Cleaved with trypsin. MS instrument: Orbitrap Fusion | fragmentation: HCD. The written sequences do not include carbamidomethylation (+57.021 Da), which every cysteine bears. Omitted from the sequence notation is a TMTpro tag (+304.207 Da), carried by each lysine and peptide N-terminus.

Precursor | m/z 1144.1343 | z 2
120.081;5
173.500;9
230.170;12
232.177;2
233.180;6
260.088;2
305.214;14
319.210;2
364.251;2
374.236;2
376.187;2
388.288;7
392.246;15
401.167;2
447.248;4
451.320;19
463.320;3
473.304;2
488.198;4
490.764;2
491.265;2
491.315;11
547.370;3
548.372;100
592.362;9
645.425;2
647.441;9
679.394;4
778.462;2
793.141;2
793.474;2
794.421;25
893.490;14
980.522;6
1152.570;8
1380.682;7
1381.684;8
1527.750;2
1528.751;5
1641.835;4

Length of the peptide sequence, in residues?
Its length is 16 residues.

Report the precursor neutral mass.
By the relation M = (m/z − 1.00728) × 2, M is 2286.254 Da.

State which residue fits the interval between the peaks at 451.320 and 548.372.
A difference of 97.052 is observed; it matches proline (P), residue mass 97.053.

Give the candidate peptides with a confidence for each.
#1 SVTSDVSGDLDFLVPK | very high

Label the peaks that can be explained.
{"451.32": "y1", "548.37": "y2", "647.44": "y3", "392.25": "b1", "491.32": "b2", "592.36": "b3", "679.39": "b4", "794.42": "b5", "893.49": "b6", "980.52": "b7", "1152.57": "b9", "1380.68": "b11", "1527.75": "b12", "473.30": "b2-H2O", "364.25": "a1", "463.32": "a2", "260.09": "int SGD", "376.19": "int LDF", "401.17": "int GDLD", "120.08": "immonium F", "305.21": "whole tag", "1381.68": "b11 13C"}

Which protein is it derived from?
Zinc finger protein 638 (Zfp638, A0ABK0LYF2), residues 1949 to 1964; it is shared, with other genes numbering 1.

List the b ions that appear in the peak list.
b1, b2, b3, b4, b5, b6, b7, b9, b11 and b12.

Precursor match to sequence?
Since the calculated m/z is 1144.1375, the error works out to -2.8 ppm.